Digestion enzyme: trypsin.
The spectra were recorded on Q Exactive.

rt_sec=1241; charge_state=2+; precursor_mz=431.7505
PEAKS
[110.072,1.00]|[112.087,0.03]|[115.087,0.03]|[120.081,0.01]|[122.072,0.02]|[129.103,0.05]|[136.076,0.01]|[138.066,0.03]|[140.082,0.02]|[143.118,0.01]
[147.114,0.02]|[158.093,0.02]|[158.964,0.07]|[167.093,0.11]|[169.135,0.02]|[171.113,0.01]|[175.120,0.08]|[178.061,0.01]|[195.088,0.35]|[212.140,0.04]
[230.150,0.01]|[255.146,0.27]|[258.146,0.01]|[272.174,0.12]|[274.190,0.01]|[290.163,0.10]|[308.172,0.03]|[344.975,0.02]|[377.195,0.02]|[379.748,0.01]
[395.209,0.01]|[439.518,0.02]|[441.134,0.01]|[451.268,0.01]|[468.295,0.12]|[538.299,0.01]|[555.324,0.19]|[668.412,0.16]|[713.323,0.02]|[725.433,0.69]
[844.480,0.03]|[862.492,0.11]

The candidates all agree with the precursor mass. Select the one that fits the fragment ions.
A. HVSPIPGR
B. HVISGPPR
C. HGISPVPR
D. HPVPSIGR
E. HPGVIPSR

HGISPVPR, choice C. Tally of matched b and y ions: 2 for A, 3 for B, 9 for C, 2 for D and 2 for E.

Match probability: 0.99
Annotated peaks: 110.072 Imm-H; 725.433 y7; 195.088 b2; 255.146 y2-NH3; 555.324 y5; 668.412 y6; 468.295 y4; 272.174 y2; 862.492 p; 167.093 a2; 290.163 b3-H2O; 175.120 y1; 308.172 b3; 112.087 Imm-R-NH3; 377.195 b4-H2O; 158.093 y1-NH3; 143.118 GI-CO internal; 171.113 GI internal; 258.146 GIS internal; 451.268 y4-NH3; 538.299 y5-NH3; 395.209 b4